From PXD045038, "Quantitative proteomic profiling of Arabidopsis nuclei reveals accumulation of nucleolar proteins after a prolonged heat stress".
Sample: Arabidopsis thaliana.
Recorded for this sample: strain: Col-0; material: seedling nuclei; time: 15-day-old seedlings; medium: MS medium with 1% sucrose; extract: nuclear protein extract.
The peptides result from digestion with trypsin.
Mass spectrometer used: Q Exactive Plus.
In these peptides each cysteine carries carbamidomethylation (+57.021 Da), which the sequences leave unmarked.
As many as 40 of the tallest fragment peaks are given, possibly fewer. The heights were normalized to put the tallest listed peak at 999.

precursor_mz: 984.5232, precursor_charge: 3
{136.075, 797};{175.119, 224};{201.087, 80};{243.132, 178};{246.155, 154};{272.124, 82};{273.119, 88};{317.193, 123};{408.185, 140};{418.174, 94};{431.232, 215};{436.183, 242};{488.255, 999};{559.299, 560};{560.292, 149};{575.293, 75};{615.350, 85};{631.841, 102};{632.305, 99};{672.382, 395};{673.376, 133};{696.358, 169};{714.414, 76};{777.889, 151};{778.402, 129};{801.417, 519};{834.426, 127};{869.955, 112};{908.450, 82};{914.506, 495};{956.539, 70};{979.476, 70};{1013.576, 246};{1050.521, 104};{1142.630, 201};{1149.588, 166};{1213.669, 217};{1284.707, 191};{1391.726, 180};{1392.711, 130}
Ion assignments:
175.119	y1 +R
246.155	y2 +A
317.193	y3 +A
431.232	y4 +N
488.255	y5 +G
559.299	y6 +A
672.382	y7 +L
801.417	y8 +E
914.506	y9 +L
1013.576	y10 +V
1142.630	y11 +E
1213.669	y12 +A
1284.707	y13 +A
436.183	b5
632.305	b7 +PV
908.450	b9 +YL
979.476	b10 +A
1050.521	b11 +A
1149.588	b12 +V
1391.726	b14 +LE
418.174	b5-H2O
408.185	a5
201.087	AE internal
243.132	LE internal
272.124	AAE internal
273.119	GSGA internal
615.350	PVYLAA internal
136.075	Y immonium
Possible sequences:
#1 YGSGAPVYLAAVLEYLAAEVLELAGNAAR, 0.99
Mods: none | Error: +1.3 ppm | From protein: Probable histone H2A.5 (At5g27670, Q94F49) | Residues: 54-82 | Order not fixed by the main ion series: Y1-A5, P6-V7, Y8-L9, L13-E14, Y15-L16